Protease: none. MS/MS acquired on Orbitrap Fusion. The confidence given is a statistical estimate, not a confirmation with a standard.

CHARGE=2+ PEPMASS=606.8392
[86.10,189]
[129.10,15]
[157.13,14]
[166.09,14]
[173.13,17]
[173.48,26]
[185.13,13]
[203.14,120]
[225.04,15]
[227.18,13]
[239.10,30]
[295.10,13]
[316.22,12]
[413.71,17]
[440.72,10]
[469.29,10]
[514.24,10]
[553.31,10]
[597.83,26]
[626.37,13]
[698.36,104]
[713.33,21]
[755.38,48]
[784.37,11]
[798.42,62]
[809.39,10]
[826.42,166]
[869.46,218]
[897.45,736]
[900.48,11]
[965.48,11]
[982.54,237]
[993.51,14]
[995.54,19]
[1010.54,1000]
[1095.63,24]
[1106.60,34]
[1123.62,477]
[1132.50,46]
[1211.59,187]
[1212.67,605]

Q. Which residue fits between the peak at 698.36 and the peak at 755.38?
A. It works out to 57.02, which fits glycine (G) (residue mass 57.02).

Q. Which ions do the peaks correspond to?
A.
203.14: y2+ +LA
316.22: y3+ +I
185.13: b2+ +AL
469.29: b4+ +QR
698.36: b6+ +ND
755.38: b7+ +G
826.42: b8+ +A
413.71: b8++
897.45: b9+ +A
1010.54: b10+ +I
1123.62: b11+ +L
809.39: b8-NH3+
440.72: b9-NH3++
993.51: b10-NH3+
1106.60: b11-NH3+
553.31: b11-H2O++
157.13: a2+
798.42: a8+
869.46: a9+
982.54: a10+
1095.63: a11+
597.83: p-H2O++
1212.67: p+
227.18: int(IL)
514.24: int(QRND)
86.10: imm(L/I)

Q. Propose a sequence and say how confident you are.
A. ALQRNDGAAILA 99%

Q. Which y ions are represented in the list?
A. y2 and y3.

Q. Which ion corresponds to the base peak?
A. The peak at m/z 1010.54 is the ion b10+, which here means the first 10 residues (ALQRNDGAAI), charge 1+.

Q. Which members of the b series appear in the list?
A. b2, b4, b6, b7, b8, b9, b10 and b11.